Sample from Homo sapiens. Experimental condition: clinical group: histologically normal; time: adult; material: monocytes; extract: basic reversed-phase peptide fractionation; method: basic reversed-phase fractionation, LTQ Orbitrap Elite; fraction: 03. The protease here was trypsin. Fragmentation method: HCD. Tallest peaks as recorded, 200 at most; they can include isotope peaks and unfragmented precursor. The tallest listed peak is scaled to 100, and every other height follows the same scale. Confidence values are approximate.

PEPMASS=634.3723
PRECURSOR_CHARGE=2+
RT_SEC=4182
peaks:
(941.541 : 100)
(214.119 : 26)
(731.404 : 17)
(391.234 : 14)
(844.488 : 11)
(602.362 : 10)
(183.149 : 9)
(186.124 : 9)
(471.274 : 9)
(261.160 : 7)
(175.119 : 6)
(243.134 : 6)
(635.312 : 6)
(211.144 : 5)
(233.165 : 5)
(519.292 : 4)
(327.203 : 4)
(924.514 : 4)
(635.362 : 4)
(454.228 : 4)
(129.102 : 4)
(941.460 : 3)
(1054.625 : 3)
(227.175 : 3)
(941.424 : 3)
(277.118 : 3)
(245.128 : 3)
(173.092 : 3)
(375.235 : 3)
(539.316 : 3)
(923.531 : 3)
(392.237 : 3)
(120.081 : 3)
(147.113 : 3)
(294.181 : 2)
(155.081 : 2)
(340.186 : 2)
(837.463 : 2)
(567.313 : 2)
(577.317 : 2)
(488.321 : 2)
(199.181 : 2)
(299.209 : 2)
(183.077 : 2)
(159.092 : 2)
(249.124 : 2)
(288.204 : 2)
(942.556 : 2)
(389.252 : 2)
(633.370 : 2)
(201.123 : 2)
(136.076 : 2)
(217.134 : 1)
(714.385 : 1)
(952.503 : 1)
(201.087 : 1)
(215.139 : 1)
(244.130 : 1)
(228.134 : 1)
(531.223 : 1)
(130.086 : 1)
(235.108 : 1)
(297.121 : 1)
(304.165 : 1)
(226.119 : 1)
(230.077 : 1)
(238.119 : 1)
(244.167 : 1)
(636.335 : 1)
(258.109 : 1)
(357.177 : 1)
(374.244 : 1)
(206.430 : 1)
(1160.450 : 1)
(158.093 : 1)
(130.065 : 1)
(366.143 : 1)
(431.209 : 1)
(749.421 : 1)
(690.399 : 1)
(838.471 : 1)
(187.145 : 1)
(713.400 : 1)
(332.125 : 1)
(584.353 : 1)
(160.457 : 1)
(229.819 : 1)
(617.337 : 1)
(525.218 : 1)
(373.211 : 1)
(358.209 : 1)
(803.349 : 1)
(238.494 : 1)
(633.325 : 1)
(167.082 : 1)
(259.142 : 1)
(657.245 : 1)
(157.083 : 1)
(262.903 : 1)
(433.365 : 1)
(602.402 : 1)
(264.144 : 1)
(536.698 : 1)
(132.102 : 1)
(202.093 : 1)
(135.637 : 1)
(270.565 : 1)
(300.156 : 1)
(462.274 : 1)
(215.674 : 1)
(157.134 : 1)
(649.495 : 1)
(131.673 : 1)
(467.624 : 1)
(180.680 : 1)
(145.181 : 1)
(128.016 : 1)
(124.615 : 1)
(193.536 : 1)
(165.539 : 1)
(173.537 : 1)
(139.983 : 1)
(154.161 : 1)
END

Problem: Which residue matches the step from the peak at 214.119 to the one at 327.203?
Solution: Gap: 113.084 | Match: leucine or isoleucine (L/I) | Residue mass: 113.084

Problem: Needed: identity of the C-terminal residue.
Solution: Arginine (R).

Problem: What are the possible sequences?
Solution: [Carbamyl]-GIIPLENLSIR (confidence 0.99)

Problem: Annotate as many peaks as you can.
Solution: 158.09 (y1-NH3), 175.12 (y1), 183.15 (int(IP-CO)), 186.12 (a2), 199.18 (int(II-CO)), 201.12 (int(LS)), 211.14 (int(IP)), 214.12 (b2), 215.14 (int(LE-CO)), 227.18 (int(II)), 228.13 (int(NL)), 243.13 (int(LE)), 288.20 (y2), 299.21 (a3), 327.20 (b3), 340.19 (int(PLE)), 357.18 (int(LEN)), 358.21 (y3-NH3), 375.24 (y3), 454.23 (int(PLEN)), 462.27 (y8-H2O++), 471.27 (y8++), 488.32 (y4), 567.31 (int(PLENL)), 584.35 (y10++), 602.36 (y5), 713.40 (y6-H2O), 714.39 (y6-NH3), 731.40 (y6), 844.49 (y7), 923.53 (y8-H2O), 924.51 (y8-NH3), 941.54 (y8), 1054.63 (y9)

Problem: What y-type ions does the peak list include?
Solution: y1, y2, y3, y4, y5, y6, y7, y8, y9 and y10.

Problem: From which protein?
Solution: Cytohesin-1 (CYTH1, Q15438), residues 303 to 313 (shared; other genes: 2).

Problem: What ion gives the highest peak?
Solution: Assignment for m/z 941.541: y8, i.e. the last 8 residues (PLENLSIR), charge 1+.